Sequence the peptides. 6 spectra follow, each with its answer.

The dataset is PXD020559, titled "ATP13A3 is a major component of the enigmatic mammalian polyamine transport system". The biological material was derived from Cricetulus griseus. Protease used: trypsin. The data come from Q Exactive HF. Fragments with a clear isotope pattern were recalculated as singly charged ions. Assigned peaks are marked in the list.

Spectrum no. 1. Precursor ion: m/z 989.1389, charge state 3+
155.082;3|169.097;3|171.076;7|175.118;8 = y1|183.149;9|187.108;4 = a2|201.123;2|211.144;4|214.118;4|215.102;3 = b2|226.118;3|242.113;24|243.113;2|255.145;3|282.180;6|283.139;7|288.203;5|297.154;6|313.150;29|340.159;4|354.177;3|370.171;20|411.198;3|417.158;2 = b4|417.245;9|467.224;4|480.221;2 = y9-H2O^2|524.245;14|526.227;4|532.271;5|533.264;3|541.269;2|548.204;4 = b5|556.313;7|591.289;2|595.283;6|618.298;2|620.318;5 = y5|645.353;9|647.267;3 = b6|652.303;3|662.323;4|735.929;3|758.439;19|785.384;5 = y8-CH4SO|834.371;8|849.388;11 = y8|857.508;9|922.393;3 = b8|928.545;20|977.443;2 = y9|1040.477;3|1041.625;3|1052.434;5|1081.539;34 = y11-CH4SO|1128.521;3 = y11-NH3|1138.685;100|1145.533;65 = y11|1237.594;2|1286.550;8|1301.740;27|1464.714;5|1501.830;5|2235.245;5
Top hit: DVSDMVQFINSILDGSVPAQGGDGM(+15.99)LQR
How sure: 90%
Formula: C124H201N35O45S2
Bonds covered: 10 of 27
Observed mass: 2964.395 Da

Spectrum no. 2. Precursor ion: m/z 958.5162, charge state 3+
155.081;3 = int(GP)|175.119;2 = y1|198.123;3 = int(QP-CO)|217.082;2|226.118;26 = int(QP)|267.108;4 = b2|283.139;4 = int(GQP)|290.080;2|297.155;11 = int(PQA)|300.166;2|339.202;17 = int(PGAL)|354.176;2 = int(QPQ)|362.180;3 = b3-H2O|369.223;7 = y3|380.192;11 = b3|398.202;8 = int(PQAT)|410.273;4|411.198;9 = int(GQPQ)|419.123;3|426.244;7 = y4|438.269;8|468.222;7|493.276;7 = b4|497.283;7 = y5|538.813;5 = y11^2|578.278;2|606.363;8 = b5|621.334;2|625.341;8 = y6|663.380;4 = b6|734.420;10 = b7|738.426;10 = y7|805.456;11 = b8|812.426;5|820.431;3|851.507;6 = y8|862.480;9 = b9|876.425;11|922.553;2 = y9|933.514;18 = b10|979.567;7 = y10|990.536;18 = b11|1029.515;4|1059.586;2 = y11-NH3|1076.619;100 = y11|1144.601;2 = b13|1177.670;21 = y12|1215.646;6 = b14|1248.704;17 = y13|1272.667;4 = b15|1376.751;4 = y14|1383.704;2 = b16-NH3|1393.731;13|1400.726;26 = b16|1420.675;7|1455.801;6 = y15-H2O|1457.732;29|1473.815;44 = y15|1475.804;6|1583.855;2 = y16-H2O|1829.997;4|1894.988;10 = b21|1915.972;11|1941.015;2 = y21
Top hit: HELLLGAAGAGPGAGQPQATPGALLQAGPPR
How sure: 99%
Formula: C126H205N39O38
Bonds covered: 27 of 30
Observed mass: 2872.527 Da

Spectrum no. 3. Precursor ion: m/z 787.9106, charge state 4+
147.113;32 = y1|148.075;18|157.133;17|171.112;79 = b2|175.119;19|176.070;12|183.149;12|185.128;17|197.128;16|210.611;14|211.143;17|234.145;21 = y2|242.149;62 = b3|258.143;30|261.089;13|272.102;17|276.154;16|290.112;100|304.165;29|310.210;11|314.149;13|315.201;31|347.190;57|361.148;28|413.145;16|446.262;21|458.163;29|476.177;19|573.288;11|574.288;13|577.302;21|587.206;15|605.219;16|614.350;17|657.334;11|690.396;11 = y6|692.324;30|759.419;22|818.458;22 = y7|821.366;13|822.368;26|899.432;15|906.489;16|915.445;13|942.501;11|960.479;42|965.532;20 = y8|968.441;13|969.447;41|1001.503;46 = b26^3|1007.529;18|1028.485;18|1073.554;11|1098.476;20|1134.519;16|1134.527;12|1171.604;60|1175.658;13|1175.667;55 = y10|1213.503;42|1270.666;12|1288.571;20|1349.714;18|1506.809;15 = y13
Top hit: VAALMEEQC(+57.02)RPQTKPSFPLFQETLLSK
How sure: 90%
Formula: C140H226N36O42S2
Bonds covered: 9 of 26
Observed mass: 3147.613 Da

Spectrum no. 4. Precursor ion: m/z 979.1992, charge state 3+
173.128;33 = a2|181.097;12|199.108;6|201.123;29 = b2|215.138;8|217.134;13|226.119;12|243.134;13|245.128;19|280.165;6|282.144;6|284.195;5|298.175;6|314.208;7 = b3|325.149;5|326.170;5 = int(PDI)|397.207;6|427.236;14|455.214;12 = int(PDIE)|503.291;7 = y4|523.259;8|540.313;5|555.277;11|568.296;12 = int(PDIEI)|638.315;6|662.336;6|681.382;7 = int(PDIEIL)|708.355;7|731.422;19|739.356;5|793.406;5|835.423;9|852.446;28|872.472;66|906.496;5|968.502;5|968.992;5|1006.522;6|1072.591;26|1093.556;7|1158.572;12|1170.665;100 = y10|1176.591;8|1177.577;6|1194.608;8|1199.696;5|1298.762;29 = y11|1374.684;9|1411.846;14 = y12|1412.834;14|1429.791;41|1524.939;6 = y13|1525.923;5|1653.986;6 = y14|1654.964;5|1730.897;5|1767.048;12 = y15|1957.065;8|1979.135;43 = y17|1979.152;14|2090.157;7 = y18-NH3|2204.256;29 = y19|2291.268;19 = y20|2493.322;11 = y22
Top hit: TVLESDSPQPDIEILKPVNMLLSIQR
How sure: 99%
Formula: C129H219N33O42S
Bonds covered: 13 of 25
Observed mass: 2934.576 Da
Likely co-fragmented peptide: TPVPETNLPGSTPTIPFISLPLADESIK, 3+, precursor 978.86. Ions: 199.108 b2, 298.175 b3, 662.336 y6, 852.446 b8, 872.472 y8, 1006.522 b10, 1072.591 y10, 1093.556 b11, 1429.791 y13

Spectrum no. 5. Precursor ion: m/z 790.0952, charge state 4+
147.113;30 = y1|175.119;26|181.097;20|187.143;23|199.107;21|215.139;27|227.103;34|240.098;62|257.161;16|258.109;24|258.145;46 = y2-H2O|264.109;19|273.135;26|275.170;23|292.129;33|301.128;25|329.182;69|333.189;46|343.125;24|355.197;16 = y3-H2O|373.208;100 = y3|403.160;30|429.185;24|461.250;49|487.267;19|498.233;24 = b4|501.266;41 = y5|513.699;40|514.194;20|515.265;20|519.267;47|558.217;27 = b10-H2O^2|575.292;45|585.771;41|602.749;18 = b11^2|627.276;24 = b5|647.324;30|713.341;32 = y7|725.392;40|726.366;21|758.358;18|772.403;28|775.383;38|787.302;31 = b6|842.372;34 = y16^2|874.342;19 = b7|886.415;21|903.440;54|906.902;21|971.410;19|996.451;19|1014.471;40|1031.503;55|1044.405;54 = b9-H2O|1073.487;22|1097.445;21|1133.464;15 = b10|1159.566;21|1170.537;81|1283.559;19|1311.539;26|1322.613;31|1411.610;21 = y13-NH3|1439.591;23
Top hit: RPEDEC(+57.02)STSAAAAGAPASRGDEEEPDGAPEK
How sure: 90%
Formula: C125H197N39O55S
Bonds covered: 11 of 30
Observed mass: 3156.352 Da

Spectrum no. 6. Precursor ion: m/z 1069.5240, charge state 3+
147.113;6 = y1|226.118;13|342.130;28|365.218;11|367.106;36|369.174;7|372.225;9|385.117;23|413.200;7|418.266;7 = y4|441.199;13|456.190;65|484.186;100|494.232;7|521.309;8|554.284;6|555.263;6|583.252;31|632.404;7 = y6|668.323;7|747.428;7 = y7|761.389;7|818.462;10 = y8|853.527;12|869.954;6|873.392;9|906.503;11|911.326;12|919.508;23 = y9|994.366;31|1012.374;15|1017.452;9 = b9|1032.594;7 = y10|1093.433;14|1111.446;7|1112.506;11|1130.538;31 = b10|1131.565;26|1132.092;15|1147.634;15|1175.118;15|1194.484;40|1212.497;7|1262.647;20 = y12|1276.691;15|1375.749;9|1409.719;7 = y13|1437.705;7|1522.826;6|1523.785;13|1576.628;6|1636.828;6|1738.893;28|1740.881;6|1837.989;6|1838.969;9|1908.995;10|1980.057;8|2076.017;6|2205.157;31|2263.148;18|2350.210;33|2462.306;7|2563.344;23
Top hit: KEPVGDDEFIPEDVLNFDDLTADTLSALK
How sure: 99%
Formula: C142H220N32O52
Bonds covered: 11 of 28
Observed mass: 3205.550 Da